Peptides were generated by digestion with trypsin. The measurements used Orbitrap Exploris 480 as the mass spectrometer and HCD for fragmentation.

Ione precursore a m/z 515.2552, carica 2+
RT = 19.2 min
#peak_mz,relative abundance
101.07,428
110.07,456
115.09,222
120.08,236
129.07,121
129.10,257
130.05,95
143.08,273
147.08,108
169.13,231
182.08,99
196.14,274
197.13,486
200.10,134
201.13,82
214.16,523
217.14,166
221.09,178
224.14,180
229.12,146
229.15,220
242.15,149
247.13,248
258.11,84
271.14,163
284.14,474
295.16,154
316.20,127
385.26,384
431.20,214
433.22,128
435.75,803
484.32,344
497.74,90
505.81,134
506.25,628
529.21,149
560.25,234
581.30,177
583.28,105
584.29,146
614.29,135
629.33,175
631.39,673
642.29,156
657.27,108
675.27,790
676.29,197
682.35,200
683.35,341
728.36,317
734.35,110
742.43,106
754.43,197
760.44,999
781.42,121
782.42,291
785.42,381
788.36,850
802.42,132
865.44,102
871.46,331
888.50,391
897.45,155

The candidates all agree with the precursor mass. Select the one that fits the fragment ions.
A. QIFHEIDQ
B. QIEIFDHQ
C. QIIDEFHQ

QIIDEFHQ (C).

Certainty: 0.99
Annotated peaks: a1 = 101.07 | immonium H = 110.07 | immonium F = 120.08 | y1-18 = 129.07 | y1-17 = 130.05 | y1 = 147.08 | a2 = 214.16 | b2-18 = 224.14 | b2 = 242.15 | y2 = 284.14 | y3 = 431.20 | b7-18(2+) = 433.22 | precursor-18(2+) = 506.25 | int DEFH = 529.21 | y4 = 560.25 | b5-18 = 581.30 | y5-18 = 657.27 | y5 = 675.27 | b6-18 = 728.36 | y6 = 788.36